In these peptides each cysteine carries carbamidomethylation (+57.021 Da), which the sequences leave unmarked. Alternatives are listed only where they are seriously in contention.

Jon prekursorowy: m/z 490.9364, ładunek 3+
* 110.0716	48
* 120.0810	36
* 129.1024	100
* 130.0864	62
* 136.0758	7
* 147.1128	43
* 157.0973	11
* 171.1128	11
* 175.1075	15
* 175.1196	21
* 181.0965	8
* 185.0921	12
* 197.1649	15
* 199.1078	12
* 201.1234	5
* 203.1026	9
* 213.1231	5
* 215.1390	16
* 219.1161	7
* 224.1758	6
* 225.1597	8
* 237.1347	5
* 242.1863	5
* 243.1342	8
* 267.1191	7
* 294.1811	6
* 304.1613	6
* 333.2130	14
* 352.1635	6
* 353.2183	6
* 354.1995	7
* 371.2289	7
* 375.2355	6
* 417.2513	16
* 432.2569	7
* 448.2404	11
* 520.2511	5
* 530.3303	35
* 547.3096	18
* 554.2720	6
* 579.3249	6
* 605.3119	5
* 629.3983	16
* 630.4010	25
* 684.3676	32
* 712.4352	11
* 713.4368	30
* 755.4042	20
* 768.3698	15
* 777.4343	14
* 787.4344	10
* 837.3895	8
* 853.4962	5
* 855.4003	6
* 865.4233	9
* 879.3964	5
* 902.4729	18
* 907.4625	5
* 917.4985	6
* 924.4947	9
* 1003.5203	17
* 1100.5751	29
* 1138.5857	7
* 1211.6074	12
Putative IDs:
1. KLEPTFAHVDSVK, 0.99
Molecular formula: C67H107N17O20; Calculated mass: 1469.7878 Da; Share of listed intensity explained: 63%; Bond coverage: 10 of 12; Precursor neutral mass: 1469.787 Da; Stretches of unproven order: K1-L2, S11-V12
Assigned peaks:
  110.0716 imm(H)
  120.0810 imm(F)
  129.1024 y1-18
  130.0864 y1-17
  147.1128 y1
  171.1128 internal-PT-28
  181.0965 internal-PT-18
  199.1078 internal-PT
  215.1390 internal-LE-28
  224.1758 b2-18
  225.1597 b2-17
  237.1347 internal-HV
  242.1863 b2
  243.1342 internal-LE
  333.2130 y3
  352.1635 internal-HVD
  353.2183 b3-18
  354.1995 b3-17
  371.2289 b3
  448.2404 y4
  547.3096 y5
  554.2720 internal-PTFAH
  684.3676 y6
  755.4042 y7
  787.4344 b7
  902.4729 y8
  907.4625 b8-17
  924.4947 b8
  1003.5203 y9
  1100.5751 y10
  1138.5857 b10
  1211.6074 y11-18

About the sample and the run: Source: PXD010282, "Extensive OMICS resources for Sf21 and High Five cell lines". Organisms in this study: Spodoptera frugiperda and Trichoplusia ni. Conditions of this sample: strain: Sf21; material: cells; extract: tryptic peptides, high pH reversed-phase prefractionated; method: MaxQuant Andromeda peak list, HCD FTMS. Digest: trypsin. Charge deconvolution was applied to those fragments whose charge was readable.